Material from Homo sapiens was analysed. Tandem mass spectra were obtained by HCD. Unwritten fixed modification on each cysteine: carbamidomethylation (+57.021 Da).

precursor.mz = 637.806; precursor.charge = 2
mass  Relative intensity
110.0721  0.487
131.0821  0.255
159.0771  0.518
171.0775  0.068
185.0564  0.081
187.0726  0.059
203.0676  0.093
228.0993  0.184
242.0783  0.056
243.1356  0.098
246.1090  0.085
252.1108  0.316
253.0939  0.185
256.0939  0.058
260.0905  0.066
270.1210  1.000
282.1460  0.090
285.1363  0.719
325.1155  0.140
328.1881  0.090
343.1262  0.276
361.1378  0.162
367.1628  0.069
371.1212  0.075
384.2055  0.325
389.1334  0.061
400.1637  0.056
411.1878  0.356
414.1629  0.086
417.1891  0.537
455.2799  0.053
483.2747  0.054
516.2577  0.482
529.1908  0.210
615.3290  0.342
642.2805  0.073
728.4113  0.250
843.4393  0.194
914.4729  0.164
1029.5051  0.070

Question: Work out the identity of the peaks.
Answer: 110.0721 (H immonium) | 131.0821 (a2) | 159.0771 (b2) | 185.0564 (int SD-18) | 187.0726 (int DA) | 203.0676 (int SD) | 228.0993 (b3-18) | 242.0783 (int GSD-18) | 246.1090 (b3) | 252.1108 (y2-18) | 253.0939 (y2-17) | 260.0905 (int GSD) | 270.1210 (y2) | 285.1363 (int FH) | 328.1881 (int DLV) | 343.1262 (b4-18) | 361.1378 (b4) | 384.2055 (int VFH) | 389.1334 (int SDAD) | 400.1637 (y3-17) | 414.1629 (b5-18) | 417.1891 (y3) | 483.2747 (int VVFH) | 516.2577 (y4) | 529.1908 (b6-18) | 615.3290 (y5) | 642.2805 (b7-18) | 728.4113 (y6) | 843.4393 (y7) | 914.4729 (y8) | 1029.5051 (y9)

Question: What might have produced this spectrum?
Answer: TGSDADLVVFHN
How sure: 0.99

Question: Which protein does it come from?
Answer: 2'-5'-oligoadenylate synthase 2 (OAS2, P29728), residues 405 to 416.

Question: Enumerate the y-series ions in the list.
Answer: y2, y3, y4, y5, y6, y7, y8 and y9.

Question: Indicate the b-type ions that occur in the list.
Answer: b2, b3 and b4.